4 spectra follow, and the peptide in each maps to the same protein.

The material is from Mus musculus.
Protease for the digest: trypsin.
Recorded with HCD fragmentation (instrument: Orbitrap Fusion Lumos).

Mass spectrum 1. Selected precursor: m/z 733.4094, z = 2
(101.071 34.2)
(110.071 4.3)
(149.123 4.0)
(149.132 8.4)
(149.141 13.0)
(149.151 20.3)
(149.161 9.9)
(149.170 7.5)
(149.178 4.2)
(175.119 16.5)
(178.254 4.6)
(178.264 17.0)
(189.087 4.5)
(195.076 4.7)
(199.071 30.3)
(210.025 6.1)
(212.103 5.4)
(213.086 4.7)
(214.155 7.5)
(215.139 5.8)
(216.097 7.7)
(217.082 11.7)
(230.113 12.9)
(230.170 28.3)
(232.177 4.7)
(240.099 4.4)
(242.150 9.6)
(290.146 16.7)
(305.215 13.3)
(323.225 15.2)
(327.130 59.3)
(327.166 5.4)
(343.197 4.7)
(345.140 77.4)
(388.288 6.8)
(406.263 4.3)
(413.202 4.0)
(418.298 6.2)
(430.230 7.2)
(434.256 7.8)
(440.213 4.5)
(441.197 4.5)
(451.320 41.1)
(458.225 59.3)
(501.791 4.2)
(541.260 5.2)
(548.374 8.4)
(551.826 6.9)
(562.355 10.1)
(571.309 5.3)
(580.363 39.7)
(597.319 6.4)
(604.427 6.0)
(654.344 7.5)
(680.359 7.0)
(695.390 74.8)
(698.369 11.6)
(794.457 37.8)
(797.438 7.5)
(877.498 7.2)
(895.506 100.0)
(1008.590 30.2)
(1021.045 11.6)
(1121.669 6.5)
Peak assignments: 451.32 (y1); 580.36 (y2); 695.39 (y3); 794.46 (y4); 895.51 (y5); 1008.59 (y6); 1121.67 (y7); 217.08 (b2); 345.14 (b3); 458.23 (b4); 571.31 (b5); 562.36 (y2-H2O); 877.50 (y5-H2O); 199.07 (b2-H2O); 327.13 (b3-H2O); 440.21 (b4-H2O); 441.20 (b4-NH3); 654.34 (b6-H2O); 189.09 (a2); 430.23 (a4); 212.10 (internal-TQ-H2O); 214.16 (internal-QL-CO); 215.14 (internal-IT); 230.11 (internal-TQ); 242.15 (internal-QL); 343.20 (internal-TQL); 101.07 (Imm-Q); 305.22 (cleaved tag)
Top hit: DTQLITVDEK[+304.2071] (99%)

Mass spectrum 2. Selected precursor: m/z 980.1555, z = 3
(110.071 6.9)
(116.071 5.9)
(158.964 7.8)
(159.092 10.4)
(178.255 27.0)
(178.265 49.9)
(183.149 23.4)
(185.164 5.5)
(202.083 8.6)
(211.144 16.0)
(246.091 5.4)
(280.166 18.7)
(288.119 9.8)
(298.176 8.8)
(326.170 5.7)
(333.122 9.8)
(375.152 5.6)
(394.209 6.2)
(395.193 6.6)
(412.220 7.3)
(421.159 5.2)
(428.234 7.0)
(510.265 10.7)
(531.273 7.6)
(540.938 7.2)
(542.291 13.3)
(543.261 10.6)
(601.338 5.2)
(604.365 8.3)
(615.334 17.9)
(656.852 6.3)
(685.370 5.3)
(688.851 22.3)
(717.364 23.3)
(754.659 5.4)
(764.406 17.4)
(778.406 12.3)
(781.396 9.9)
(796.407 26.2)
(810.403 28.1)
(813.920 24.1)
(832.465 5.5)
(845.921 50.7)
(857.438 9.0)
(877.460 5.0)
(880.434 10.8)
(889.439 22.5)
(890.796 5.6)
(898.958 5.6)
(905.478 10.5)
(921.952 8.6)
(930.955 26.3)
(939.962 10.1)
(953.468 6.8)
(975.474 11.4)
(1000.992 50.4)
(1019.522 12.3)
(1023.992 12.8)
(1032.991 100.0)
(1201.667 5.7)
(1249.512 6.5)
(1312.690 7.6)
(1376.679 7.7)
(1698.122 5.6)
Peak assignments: 905.48 (b4); 1019.52 (b5); 510.27 (b5++); 615.33 (b7++); 688.85 (b8++); 717.36 (b9++); 810.40 (b10++); 845.92 (b11++); 889.44 (b12++); 939.96 (b13++); 975.47 (b14++); 1032.99 (b15++); 857.44 (y8-NH3); 1312.69 (b8-CH4SO); 880.43 (b12-H2O++); 930.96 (b13-H2O++); 1023.99 (b15-H2O++); 183.15 (internal-PL-CO); 202.08 (internal-SN); 211.14 (internal-PL); 246.09 (internal-NM); 280.17 (internal-PLS-H2O); 288.12 (internal-TAD); 298.18 (internal-PLS); 326.17 (internal-DPL); 333.12 (internal-SNM); 375.15 (internal-STAD); 412.22 (internal-PLSN); 543.26 (internal-PLSNM); 159.09 (Imm-W)
Top hit: [+304.2071]-ERWENPLM[+15.9949]GWASTADPLSNMVLT (98%)

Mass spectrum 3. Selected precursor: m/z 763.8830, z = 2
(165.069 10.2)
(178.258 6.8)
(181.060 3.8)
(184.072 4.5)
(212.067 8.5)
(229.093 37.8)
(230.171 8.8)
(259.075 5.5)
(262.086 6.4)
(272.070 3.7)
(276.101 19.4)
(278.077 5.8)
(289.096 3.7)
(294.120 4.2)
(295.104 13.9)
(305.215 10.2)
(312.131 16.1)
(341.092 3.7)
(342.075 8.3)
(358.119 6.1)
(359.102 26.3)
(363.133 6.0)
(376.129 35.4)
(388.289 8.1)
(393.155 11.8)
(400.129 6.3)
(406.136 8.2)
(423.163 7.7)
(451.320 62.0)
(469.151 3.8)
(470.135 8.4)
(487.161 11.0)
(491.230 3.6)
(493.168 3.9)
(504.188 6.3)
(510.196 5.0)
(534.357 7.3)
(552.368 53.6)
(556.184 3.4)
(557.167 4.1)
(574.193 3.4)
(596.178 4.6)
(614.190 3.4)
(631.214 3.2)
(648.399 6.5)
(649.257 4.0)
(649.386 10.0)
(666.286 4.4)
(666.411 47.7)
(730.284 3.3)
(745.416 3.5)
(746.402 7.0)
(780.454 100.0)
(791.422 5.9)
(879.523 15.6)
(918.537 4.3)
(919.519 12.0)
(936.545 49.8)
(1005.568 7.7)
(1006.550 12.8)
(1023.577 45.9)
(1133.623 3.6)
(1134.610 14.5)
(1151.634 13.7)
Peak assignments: 451.32 (y1); 552.37 (y2); 666.41 (y3); 780.45 (y4); 879.52 (y5); 936.55 (y6); 1023.58 (y7); 1151.63 (y8); 229.09 (b2); 376.13 (b3); 504.19 (b4); 534.36 (y2-H2O); 648.40 (y3-H2O); 649.39 (y3-NH3); 918.54 (y6-H2O); 919.52 (y6-NH3); 1005.57 (y7-H2O); 1006.55 (y7-NH3); 1133.62 (y8-H2O); 1134.61 (y8-NH3); 212.07 (b2-NH3); 312.13 (b3-CH4SO); 358.12 (b3-H2O); 359.10 (b3-NH3); 487.16 (b4-NH3); 574.19 (b5-NH3); 631.21 (b6-NH3); 730.28 (b7-NH3); 262.09 (internal-NM[+15.9949]); 276.10 (internal-M[+15.9949]Q); 363.13 (internal-M[+15.9949]QS); 305.22 (cleaved tag)
Top hit: NNM[+15.9949]QSGVNNTK[+304.2071] (99%)

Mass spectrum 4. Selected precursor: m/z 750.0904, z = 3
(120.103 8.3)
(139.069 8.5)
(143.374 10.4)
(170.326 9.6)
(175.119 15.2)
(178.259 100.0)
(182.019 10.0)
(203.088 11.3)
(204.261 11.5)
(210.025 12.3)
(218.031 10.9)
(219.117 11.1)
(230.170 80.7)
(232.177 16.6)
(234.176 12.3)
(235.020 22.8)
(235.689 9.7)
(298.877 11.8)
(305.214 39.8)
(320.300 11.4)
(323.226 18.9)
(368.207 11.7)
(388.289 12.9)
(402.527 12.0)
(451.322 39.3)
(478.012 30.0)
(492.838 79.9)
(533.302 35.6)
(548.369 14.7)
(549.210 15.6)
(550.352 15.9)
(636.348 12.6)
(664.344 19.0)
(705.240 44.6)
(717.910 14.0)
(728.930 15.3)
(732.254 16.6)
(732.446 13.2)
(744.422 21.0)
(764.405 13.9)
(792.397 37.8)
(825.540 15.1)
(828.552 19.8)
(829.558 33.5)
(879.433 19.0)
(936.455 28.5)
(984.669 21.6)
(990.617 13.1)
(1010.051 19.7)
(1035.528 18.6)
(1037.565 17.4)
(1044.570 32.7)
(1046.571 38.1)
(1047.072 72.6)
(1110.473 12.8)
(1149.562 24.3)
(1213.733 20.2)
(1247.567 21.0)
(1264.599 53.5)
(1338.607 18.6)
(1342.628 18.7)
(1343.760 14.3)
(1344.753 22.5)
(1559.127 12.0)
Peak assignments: 451.32 (y1); 984.67 (y3); 492.84 (y3++); 550.35 (y4++); 1213.73 (y5); 728.93 (y8++); 533.30 (b2); 664.34 (b3); 792.40 (b4); 879.43 (b5); 936.46 (b6); 1035.53 (b7); 1149.56 (b8); 1264.60 (b9); 1247.57 (b9-NH3); 636.35 (a3); 764.41 (a4); 744.42 (p-NH3+++); 305.21 (cleaved tag)
Top hit: [+304.2071]-NNMQSGVNN[+0.9840]TK[+304.2071]K[+304.2071] (99%)

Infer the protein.
NADH dehydrogenase [ubiquinone] iron-sulfur protein 4, mitochondrial (Ndufs4, Q9CXZ1).

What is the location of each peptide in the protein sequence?
DTQLITVDEK (49-58), NNMQSGVNNTK (85-95), NNMQSGVNNTKK (85-96), ERWENPLMGWASTADPLSNMVLT (105-127).

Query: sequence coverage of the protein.
covered=45; length=175 residues; coverage=26%